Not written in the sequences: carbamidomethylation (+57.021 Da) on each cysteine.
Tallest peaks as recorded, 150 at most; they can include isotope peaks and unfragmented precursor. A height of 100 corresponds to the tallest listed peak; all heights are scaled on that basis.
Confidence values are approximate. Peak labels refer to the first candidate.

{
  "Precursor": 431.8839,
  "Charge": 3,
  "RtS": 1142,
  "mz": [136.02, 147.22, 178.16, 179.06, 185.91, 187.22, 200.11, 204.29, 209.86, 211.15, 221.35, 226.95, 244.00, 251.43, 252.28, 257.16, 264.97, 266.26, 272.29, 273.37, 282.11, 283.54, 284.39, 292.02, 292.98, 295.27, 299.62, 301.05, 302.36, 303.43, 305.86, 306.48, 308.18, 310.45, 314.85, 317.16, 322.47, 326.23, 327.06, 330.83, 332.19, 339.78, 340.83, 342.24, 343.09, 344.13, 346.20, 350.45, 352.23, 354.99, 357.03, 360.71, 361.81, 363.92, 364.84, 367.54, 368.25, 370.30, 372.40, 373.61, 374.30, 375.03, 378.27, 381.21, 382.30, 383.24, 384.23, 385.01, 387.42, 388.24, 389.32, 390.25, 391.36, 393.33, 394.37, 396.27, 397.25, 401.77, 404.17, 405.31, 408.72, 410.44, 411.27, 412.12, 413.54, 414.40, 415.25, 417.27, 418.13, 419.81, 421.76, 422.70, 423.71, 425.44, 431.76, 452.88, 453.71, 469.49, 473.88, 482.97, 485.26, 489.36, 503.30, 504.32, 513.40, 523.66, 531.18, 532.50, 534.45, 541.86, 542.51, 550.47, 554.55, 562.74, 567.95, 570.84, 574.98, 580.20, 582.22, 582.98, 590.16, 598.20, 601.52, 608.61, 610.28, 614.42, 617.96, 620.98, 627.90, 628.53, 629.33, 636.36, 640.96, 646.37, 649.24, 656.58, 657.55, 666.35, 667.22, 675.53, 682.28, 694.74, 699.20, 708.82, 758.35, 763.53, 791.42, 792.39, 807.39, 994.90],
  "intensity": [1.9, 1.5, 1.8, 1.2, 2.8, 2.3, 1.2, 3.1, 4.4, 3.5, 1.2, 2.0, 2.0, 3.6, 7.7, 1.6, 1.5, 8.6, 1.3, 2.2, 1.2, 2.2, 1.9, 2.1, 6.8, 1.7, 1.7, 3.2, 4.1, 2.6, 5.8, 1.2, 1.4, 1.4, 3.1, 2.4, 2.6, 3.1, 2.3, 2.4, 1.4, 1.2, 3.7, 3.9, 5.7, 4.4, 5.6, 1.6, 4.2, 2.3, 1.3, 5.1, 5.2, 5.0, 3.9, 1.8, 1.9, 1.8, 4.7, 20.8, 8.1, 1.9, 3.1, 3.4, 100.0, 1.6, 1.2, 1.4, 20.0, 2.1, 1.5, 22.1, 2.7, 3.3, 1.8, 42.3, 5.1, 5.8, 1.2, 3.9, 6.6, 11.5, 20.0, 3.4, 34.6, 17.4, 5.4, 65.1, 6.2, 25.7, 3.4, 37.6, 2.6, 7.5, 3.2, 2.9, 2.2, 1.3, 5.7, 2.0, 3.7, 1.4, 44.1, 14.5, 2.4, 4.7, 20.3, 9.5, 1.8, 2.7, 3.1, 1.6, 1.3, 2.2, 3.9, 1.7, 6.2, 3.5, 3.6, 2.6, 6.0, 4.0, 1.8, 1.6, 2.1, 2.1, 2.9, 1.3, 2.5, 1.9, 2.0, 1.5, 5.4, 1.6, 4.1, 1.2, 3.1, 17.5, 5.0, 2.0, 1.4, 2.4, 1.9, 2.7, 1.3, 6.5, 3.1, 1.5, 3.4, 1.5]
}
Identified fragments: 390.25 y(3) +NEK | 503.30 y(4) +L | 666.35 y(5) +Y | 382.30 y(6)(2+) +P | 531.18 b(5) | 266.26 b(5)(2+) | 791.42 b(7) +PY | 396.27 b(7)(2+) | 485.26 y(4)-H2O | 387.42 b(7)-H2O(2+) | 373.61 y(6)-NH3(2+) or y(6)-H2O(2+) | 391.36 y(3) M+1 | 504.32 y(4) M+1 | 667.22 y(5) M+1 | 792.39 b(7) M+1
Assignment: DGKETPYLNEK, probability 99%
Formula: C56H88N14O21 | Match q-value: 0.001 | Protein: Fatty acyl CoA synthetase, putative (Tb10.70.4200, Q38BS1) | Species: Trypanosoma brucei | Precursor neutral mass: 1292.630 Da | Residues the ladder does not order: D1-T5, N9-K11

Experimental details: The sample under study is from Trypanosoma brucei. The study examines whether the Trypanosoma brucei zinc-finger protein UMSBP2 acts as a chromatin remodeler. Proteins binding UMSBP2 were captured from cell lysate on an affinity column carrying UMSBP2, eluted with high salt, separated by SDS-PAGE, and gel bands were identified by LC-MS/MS. Sample details: material: cell lysate; treatment: affinity pull-down with TbUMSBP2 bait; extract: high-salt eluate, SDS-PAGE gel band, tryptic digest. enzyme=trypsin. How were the spectra acquired? On LTQ Orbitrap, using CID. Low-resolution MS/MS; allow 0.5 m/z on fragment masses.